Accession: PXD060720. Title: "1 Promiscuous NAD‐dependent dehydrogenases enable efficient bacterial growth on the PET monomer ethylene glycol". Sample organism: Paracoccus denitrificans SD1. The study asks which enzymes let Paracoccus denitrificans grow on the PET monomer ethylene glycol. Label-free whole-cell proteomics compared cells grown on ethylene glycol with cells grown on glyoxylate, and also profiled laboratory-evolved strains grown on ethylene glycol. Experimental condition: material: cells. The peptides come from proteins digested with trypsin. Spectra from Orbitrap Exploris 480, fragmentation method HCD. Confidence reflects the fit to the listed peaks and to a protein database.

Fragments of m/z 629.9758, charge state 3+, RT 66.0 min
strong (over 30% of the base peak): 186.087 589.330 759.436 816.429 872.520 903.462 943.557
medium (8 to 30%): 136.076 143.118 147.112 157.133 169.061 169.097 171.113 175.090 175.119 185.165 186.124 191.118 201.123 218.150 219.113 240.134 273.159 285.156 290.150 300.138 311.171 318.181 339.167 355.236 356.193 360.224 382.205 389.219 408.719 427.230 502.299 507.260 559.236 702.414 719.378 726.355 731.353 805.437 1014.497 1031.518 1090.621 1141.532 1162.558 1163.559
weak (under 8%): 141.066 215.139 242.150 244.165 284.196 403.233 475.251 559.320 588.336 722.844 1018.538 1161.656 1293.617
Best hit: ANVAAPAMMQSPMLDAAAK
ID confidence: 99%
Mods: none; Chemical formula: C79H134N22O25S3; Calculated monoisotopic mass: 1886.9053 Da; Precursor mass error: +0.2 ppm; Matched intensity: 44%; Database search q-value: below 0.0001; Protein: Allergen V5/Tpx-1 family protein (Pden_2580, A1B573); Residues whose order the peaks leave open: A1-N2, P6-M8
Fragment matches: y1 (147.11), b2-NH3 (169.06), b2 (186.09), y2-NH3 (201.12), y2 (218.15), internal AAP (240.13), internal VAA (242.15), b3 (285.16), internal PAM (300.14), internal AAPA (311.17), b4-NH3 (339.17), b4 (356.19), y4 (360.22), y8²⁺ (408.72), b5 (427.23), y5 (475.25), b6-NH3 (507.26), internal PAMMQ (559.24), y6 (588.34), y7 (719.38), b8 (726.36), y14²⁺ (731.35), y8 (816.43), y9 (903.46), y10-NH3 (1014.50), y10 (1031.52), y11 (1162.56), y11 iso1 (1163.56)
Probable co-eluting peptide: VAFALGLSGAQVK (2+, m/z 630.87): b2 (171.11), b3 (318.18), b4 (389.22), y5 (502.30), y6 (589.33), y7 (702.41), b8 (759.44), y9 (872.52), y10 (943.56), y11 (1090.62), y12 (1161.66)